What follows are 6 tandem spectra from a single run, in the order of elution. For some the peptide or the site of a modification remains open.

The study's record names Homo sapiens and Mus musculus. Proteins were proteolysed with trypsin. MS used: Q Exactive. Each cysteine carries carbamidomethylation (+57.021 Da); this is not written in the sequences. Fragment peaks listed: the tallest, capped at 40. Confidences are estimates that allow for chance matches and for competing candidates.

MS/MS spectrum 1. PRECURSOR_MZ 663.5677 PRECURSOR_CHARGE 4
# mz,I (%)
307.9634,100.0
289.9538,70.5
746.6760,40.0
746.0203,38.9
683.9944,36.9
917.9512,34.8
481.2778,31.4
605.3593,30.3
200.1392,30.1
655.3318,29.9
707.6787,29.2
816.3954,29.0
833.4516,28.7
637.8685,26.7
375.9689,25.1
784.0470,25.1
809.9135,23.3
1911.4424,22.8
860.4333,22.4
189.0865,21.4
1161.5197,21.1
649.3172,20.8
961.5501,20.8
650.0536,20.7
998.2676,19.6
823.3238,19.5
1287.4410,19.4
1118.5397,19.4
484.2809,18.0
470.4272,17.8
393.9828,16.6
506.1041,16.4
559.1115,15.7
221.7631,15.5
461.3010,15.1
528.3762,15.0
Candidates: {"STNLDASENTGNKQDDKSSDKQLR": "90%"}
Calculated mass: 2650.2430 Da
Share of listed intensity explained: 28%
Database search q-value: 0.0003
Order not shown by the fragments: S1-T2, N3-L4, S7-N9, G11-D16, S18-R24
Peaks accounted for: y_7 at 833.4516 | y_8 at 961.5501 | y_8^2+ at 481.2778 | y_14^2+ at 809.9135 | y_15^2+ at 860.4333 | y_18^3+ at 683.9944 | y_19^3+ at 707.6787 | y_20^2+ at 1118.5397 | y_20^3+ at 746.0203 | b_2 at 189.0865

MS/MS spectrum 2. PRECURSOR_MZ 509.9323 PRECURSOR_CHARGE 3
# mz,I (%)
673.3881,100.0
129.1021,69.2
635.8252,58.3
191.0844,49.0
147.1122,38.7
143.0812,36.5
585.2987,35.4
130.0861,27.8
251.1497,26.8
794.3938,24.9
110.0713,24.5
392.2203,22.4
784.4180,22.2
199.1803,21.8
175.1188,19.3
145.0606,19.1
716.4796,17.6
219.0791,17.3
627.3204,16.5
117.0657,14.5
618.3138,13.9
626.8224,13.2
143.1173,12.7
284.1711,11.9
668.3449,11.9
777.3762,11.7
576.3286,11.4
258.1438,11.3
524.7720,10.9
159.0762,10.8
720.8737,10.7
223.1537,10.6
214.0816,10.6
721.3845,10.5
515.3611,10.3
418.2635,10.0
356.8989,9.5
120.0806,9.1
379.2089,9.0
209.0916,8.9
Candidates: {"SGITGTTNKKDFMK": "99%"}
Calculated mass: 1526.7763 Da
Share of listed intensity explained: 40%
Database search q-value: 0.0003
Order not shown by the fragments: G5-T7, N8-K9, K10-M13
Peaks accounted for: y_1 at 147.1122 | y_5 at 668.3449 | y_10^2+ at 585.2987 | y_11^2+ at 635.8252 | y_13^2+ at 720.8737 | b_2 at 145.0606 | b_3 at 258.1438 | b_7 at 618.3138 | y_1-H2O at 129.1021 | y_1-NH3 at 130.0861 | y_11-H2O^2+ at 626.8224 | y_11-NH3^2+ at 627.3204 | a_2 at 117.0657 | F immonium at 120.0806

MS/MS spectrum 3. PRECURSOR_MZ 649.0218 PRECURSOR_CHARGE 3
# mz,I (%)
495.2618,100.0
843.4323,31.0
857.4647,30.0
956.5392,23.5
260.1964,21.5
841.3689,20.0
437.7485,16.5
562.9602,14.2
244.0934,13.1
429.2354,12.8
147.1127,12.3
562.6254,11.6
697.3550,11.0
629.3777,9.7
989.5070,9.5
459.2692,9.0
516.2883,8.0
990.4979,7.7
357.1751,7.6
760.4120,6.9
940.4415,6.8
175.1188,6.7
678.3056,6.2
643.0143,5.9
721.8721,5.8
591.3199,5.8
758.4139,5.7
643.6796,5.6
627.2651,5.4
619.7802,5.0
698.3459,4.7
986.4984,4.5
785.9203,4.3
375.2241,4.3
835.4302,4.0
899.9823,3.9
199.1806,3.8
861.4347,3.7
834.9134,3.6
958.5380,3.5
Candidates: {"LIGRRYDDPEVQKDIK": "90%"}
Calculated mass: 1944.0429 Da
Share of listed intensity explained: 65%
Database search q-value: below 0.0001
Order not shown by the fragments: L1-D7, P9-Q12
Peaks accounted for: y_1 at 147.1127 | y_2 at 260.1964 | y_3 at 375.2241 | y_8 at 956.5392 | b_7^2+ at 437.7485 | b_8 at 989.5070 | b_8^2+ at 495.2618 | b_12^2+ at 721.8721 | b_13^2+ at 785.9203 | b_14^2+ at 843.4323 | b_15^2+ at 899.9823 | b_7-NH3 at 857.4647 | b_7-NH3^2+ at 429.2354 | b_14-NH3^2+ at 834.9134 | a_2 at 199.1806 | prec-H2O^3+ at 643.0143 | EVQ internal at 357.1751 | PEVQKD internal at 697.3550

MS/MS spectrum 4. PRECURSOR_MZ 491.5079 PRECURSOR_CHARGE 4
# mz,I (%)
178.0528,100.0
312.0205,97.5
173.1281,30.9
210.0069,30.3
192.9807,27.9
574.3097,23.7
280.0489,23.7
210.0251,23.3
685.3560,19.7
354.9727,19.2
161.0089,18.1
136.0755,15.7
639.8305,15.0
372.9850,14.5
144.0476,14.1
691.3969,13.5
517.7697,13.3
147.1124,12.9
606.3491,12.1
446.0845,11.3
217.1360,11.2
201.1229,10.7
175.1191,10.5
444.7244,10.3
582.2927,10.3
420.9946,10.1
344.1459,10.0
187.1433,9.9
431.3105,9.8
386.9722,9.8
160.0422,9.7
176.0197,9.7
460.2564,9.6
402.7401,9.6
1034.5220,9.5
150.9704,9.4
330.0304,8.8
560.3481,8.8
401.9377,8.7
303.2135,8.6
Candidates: {"TVRQAEMLDDLMEKRK": "99%"}
Calculated mass: 1962.0027 Da
Share of listed intensity explained: 28%
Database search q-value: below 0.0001
Order not shown by the fragments: T1-V2, R3-E6
Peaks accounted for: y_1 at 147.1124 | y_2 at 303.2135 | y_3 at 431.3105 | y_4 at 560.3481 | y_5 at 691.3969 | y_6^2+ at 402.7401 | y_7^2+ at 460.2564 | y_8 at 1034.5220 | y_8^2+ at 517.7697 | y_9^2+ at 574.3097 | y_10^2+ at 639.8305 | b_2 at 201.1229 | b_6 at 685.3560 | a_2 at 173.1281 | LDD internal at 344.1459

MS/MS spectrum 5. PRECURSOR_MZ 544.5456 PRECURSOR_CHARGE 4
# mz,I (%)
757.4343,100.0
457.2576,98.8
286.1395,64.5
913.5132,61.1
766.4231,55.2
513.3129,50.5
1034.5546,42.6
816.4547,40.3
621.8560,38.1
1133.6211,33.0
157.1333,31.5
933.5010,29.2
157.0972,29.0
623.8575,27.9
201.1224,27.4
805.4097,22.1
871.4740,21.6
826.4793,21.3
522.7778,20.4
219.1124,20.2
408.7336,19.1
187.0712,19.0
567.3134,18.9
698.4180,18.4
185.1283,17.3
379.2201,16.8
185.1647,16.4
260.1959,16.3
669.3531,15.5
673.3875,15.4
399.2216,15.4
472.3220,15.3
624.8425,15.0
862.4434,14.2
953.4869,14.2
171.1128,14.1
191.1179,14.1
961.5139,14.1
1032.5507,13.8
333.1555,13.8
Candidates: {"VALRTLGDTGFMPPDKITRS": "90%"}
Calculated mass: 2174.1518 Da
Share of listed intensity explained: 29%
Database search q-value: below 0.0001
Order not shown by the fragments: V1-A2, L3-D8, T9-F11, P14-S20
Peaks accounted for: y_7 at 816.4547 | y_7^2+ at 408.7336 | y_8 at 913.5132 | y_8^2+ at 457.2576 | y_9^2+ at 522.7778 | b_2 at 171.1128 | b_8 at 826.4793 | LGD internal at 286.1395

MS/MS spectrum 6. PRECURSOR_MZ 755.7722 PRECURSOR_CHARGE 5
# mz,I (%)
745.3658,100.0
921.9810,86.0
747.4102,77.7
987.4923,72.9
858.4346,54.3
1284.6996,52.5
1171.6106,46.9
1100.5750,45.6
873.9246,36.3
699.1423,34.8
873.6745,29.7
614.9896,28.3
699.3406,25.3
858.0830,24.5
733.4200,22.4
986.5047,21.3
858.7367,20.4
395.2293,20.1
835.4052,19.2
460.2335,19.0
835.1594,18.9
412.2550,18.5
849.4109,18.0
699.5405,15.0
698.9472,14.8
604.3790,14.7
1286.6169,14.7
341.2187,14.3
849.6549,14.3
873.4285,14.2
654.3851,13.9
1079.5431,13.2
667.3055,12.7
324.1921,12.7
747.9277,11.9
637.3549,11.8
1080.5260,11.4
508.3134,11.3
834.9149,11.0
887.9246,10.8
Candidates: {"GVAGPGPIGREPDPDSDWEPEERELQEVESTLKR": "60%"}
Peaks accounted for: y_5 at 604.3790 | y_6 at 733.4200 | y_15^2+ at 921.9810 | y_15^3+ at 614.9896 | y_16^2+ at 986.5047 | y_17^2+ at 1079.5431 | y_21^2+ at 1286.6169 | y_21^3+ at 858.0830 | y_27^3+ at 1080.5260 | b_15-H2O^2+ at 699.3406
Probably co-isolated: QVLALELPEALCR [z=2] - b_3 at 341.2187 | b_4 at 412.2550 | b_6 at 654.3851 | y_6 at 745.3658 | y_8 at 987.4923 | y_9 at 1100.5750 | y_10 at 1171.6106 | y_11 at 1284.6996